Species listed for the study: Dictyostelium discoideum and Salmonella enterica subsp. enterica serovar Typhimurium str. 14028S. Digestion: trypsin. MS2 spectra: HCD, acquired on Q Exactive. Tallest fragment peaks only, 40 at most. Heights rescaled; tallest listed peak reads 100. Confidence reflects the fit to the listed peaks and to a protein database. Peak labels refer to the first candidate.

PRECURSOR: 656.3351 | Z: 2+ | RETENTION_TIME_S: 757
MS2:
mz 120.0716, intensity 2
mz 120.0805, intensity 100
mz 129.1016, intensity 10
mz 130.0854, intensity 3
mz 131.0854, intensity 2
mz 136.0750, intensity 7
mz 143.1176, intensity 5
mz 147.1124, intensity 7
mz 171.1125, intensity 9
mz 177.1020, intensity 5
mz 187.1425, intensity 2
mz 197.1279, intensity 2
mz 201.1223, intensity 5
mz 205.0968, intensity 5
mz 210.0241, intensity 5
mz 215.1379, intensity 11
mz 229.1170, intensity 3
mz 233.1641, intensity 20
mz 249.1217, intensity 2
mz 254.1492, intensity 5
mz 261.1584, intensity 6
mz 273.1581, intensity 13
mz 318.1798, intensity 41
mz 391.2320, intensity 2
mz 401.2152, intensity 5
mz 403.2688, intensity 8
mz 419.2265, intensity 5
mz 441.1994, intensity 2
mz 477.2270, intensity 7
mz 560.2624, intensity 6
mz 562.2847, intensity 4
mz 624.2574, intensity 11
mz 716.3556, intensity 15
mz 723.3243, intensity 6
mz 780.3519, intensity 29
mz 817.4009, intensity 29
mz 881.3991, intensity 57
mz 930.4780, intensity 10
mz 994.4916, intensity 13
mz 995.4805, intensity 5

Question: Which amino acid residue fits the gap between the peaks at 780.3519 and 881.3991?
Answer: The spacing of 101.0472 matches threonine (T), whose residue mass is 101.0477.

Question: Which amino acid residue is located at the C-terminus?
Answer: Lysine (K)

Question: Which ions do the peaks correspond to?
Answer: 147.1124 -> y1+ +K | 477.2270 -> y4+ +NTD | 624.2574 -> y5+ +M[Oxidation] | 723.3243 -> y6+ +V | 780.3519 -> y7+ +G | 881.3991 -> y8+ +T | 441.1994 -> y8++ | 994.4916 -> y9+ +I | 171.1125 -> b2+ +LG | 318.1798 -> b3+ +F | 129.1016 -> y1-H2O+ | 130.0854 -> y1-NH3+ | 560.2624 -> y5-CH4SO+ | 716.3556 -> y7-CH4SO+ | 817.4009 -> y8-CH4SO+ | 143.1176 -> a2+ | 177.1020 -> GF-CO internal | 187.1425 -> IT-CO internal | 197.1279 -> IT-H2O internal | 205.0968 -> GF internal | 215.1379 -> IT internal | 233.1641 -> FI-CO internal | 261.1584 -> FI internal | 419.2265 -> GFIT internal | 120.0805 -> F immonium

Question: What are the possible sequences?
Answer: LGFITGVM[Oxidation]NTDK
Estimated confidence: high

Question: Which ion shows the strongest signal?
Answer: The signal at m/z 120.0805 corresponds to F immonium, namely the immonium ion of phenylalanine.

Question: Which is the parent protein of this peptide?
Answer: Vacuolar proton translocating ATPase 100 kDa subunit (vatM, Q54E04, Dictyostelium discoideum), residues 182 to 193.

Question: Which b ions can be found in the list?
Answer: b2 and b3.